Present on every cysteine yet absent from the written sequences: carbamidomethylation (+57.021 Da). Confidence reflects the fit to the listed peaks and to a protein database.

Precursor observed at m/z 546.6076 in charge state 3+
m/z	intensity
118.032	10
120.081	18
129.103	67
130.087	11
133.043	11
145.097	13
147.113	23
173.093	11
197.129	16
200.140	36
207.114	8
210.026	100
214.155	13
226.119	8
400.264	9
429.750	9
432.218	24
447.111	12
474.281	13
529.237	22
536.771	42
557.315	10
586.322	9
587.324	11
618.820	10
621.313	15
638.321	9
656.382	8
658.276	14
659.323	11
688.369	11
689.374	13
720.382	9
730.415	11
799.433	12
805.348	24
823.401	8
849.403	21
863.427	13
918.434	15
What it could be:
1. RQDEEFIVM[Oxidation]GGGRK	very high
PTMs: oxidation on M9 | Chemical formula: C68H112N22O23S | Calculated mass: 1636.7991 Da | Precursor error: +1.1 ppm | Cleavages seen: 7 of 13 | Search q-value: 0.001 | Precursor neutral mass: 1636.801 Da | Residues whose order the peaks leave open: R1-E4, G10-R13
Fragment annotation: 147.11 is y1, 474.28 is y5, 621.31 is y6, 720.38 is y7, 529.24 is b4, 658.28 is b5, 805.35 is b6, 918.43 is b7, 129.10 is y1-H2O, 130.09 is y1-NH3, 557.32 is y6-CH4SO, 656.38 is y7-CH4SO, 120.08 is imm F

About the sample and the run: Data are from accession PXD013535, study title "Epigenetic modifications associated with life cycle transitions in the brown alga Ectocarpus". Sample: Ectocarpus siliculosus. Recorded for this sample: strain: Ec32; material: histones from isolated nuclei; extract: acid-extracted histones, SDS-PAGE gel band, protease digest. Proteins were subjected to digestion with trypsin. MS instrument: Q Exactive HF-X | fragmentation: HCD.